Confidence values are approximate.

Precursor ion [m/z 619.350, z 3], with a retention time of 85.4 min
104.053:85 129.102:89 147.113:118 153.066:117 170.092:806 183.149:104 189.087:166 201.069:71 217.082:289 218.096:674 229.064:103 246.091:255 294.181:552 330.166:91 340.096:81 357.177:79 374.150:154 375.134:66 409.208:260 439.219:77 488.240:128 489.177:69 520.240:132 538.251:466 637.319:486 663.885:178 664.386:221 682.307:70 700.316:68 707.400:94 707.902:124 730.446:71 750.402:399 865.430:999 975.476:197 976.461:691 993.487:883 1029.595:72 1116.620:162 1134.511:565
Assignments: {"147.113": "y_1 +K", "730.446": "y_6", "1029.595": "y_9 +GEI", "1116.620": "y_10 +S", "663.885": "y_12^2 +PI", "707.400": "y_13^2 +S", "217.082": "b_2 +SE", "330.166": "b_3 +I", "129.102": "y_1-H2O", "189.087": "a_2", "664.386": "y_12^2 M+1", "707.902": "y_13^2 M+1"}
Call: SEILSPISGEIIEVNKK [90%]
Theoretical neutral mass: 1855.0302 Da
Precursor neutral mass: 1855.028 Da
Termini: one end was not made by the enzyme
Order not shown by the fragments: S1-E2, P6-I7, G9-I11, I12-K16

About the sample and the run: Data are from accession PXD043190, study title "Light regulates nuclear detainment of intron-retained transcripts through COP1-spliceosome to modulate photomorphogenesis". Organism: Arabidopsis thaliana. Recorded for this sample: genotype: DCS2 overexpression (YFP tag); treatment: immunoprecipitation bait DCS2 (YFP tag). The enzyme used for digestion was trypsin. Instrument: Orbitrap Fusion (fragmentation by HCD).